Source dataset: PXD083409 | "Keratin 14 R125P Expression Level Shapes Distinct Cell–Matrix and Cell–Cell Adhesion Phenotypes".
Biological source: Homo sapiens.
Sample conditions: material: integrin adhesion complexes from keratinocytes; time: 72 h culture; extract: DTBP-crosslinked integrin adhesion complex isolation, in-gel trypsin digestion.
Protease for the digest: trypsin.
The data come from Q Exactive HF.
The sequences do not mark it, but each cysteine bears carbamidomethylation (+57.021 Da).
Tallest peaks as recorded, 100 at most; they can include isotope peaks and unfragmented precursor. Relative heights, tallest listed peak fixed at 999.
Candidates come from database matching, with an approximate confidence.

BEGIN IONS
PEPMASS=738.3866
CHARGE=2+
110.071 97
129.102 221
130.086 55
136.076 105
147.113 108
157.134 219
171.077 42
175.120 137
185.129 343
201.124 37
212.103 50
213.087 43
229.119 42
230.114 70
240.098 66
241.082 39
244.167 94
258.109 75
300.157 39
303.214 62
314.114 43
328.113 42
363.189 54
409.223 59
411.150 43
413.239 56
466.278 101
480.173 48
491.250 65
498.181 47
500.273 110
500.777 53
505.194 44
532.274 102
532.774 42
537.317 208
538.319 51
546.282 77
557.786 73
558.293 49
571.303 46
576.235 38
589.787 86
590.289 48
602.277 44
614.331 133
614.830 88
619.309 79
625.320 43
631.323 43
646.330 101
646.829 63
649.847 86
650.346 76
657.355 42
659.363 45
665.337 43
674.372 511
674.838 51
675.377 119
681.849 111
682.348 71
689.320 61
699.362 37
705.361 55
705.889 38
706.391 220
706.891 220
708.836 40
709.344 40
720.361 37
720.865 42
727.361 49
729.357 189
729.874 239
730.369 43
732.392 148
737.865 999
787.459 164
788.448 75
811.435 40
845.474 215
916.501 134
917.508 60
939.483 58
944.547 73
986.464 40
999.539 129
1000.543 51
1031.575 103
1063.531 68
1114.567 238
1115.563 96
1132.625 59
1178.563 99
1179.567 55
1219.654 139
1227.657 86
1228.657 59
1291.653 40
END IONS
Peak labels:
y5 674.372
b2 185.129
prec-17(2+) 729.874
y9-64 1114.567
y1-18 129.102
prec-64(2+) 706.391
prec-64(2+) M+1 706.891
a2 157.134
y4 537.317
y6 787.459
y7 916.501
y10-64(2+) 614.331
y8-64 999.539
y5 M+1 675.377
y11(2+) 681.849
y8-64(2+) 500.273
y1 147.113
immonium Y 136.076
y8(2+) 532.274
y3 466.278
y10(2+) 646.330
y9 1178.563
immonium H 110.071
y9-64 M+1 1115.563
y10-64(2+) M+1 614.830
y10-64 1227.657
y9(2+) 589.787
y11-64(2+) 649.847
y11-64(2+) M+1 650.346
y9-64(2+) 557.786
y11(2+) M+1 682.348
y8 1063.531
y10(2+) M+1 646.829
y2 303.214
b6 689.320
y7 M+1 917.508
y10-64 M+1 1228.657
b4 413.239
y1-17 130.086
y9 M+1 1179.567
y8-64(2+) M+1 500.777
y8-64 M+1 1000.543
y4 M+1 538.319
y9(2+) M+1 590.289
internal LDM(+15.99)E 505.194
b6-64 625.320
b11(2+) 665.337
y8(2+) M+1 532.774
y5-17 657.355
y10 1291.653
internal ALD 300.157
Candidate: LALDM(+15.99)EIHAYRK
Confidence in the match: 99%
Calculated mass: 1474.7602 Da | Precursor mass error: -1.1 ppm | Matched intensity: 58% | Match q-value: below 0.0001 | Taxon: Homo sapiens | Stretches of unproven order: none